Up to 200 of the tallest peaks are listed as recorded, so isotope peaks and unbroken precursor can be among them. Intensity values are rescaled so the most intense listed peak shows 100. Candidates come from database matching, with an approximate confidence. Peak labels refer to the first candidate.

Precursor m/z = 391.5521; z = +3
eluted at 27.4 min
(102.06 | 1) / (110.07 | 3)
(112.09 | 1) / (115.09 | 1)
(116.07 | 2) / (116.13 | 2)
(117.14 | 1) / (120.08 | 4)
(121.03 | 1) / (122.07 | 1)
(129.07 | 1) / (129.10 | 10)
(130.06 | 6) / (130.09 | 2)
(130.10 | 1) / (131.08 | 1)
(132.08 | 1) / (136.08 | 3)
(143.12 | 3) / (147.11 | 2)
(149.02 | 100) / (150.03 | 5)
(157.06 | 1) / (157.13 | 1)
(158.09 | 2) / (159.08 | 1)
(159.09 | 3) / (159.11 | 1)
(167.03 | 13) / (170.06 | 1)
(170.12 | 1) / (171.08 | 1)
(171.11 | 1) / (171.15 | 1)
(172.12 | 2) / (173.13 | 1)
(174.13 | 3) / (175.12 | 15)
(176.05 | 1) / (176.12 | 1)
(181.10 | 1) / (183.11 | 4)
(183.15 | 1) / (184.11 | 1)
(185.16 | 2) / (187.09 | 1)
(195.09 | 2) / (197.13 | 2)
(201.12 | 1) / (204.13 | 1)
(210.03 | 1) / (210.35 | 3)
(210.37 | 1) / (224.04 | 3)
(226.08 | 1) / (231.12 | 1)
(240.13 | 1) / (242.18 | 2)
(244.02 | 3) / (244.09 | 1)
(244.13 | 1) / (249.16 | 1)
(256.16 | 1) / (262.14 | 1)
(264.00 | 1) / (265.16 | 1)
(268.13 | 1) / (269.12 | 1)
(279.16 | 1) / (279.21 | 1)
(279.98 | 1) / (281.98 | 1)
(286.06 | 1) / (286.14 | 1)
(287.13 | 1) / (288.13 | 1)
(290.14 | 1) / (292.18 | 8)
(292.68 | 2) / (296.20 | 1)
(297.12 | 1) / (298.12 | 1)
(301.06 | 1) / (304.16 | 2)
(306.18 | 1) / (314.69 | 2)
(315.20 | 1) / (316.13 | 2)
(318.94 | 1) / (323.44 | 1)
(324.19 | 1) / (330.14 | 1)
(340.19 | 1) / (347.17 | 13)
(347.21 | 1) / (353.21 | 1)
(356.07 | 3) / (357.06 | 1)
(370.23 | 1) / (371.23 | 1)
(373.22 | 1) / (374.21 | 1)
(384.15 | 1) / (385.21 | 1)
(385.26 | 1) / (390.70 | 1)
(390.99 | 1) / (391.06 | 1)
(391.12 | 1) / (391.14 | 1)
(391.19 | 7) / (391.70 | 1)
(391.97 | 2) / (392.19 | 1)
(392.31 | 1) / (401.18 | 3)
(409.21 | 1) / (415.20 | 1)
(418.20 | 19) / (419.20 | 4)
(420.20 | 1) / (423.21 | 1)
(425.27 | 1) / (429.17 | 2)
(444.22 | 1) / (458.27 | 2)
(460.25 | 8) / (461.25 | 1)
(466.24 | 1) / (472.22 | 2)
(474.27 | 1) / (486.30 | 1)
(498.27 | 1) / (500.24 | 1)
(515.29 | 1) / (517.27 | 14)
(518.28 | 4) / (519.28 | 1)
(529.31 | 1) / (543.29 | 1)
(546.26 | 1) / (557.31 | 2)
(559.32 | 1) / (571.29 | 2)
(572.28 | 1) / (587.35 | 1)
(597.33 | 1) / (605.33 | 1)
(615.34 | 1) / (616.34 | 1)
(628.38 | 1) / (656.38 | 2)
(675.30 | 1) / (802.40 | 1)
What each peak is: 418.20 -> y3, 175.12 -> y1, 517.27 -> y4, 518.28 -> y4+i, 419.20 -> y3+i, 401.18 -> y3-NH3, 159.09 -> imm(W), 304.16 -> y2, 158.09 -> y1-NH3, 656.38 -> b5, 242.18 -> b2, 557.31 -> b4, 529.31 -> a4, 444.22 -> int(KEW), 500.24 -> y4-NH3, 287.13 -> y2-NH3, 102.06 -> imm(E), 616.34 -> y5, 112.09 -> imm(R-NH3), 543.29 -> int(KEWV), 371.23 -> b3, 466.24 -> y7²⁺, 415.20 -> int(EWV), 519.28 -> y4+2i, 176.12 -> y1+i, 628.38 -> a5, 279.16 -> b4²⁺, 353.21 -> b3-H2O
First choice: LKEWVVNER (confidence 0.98)
Mods: none
Calculated monoisotopic mass: 1171.6350 Da
Error: -0.4 ppm
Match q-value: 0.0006
Order not fixed by the main ion series: L1-K2

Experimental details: Enzymatic digestion was performed using trypsin. Which instrument? Q Exactive HF.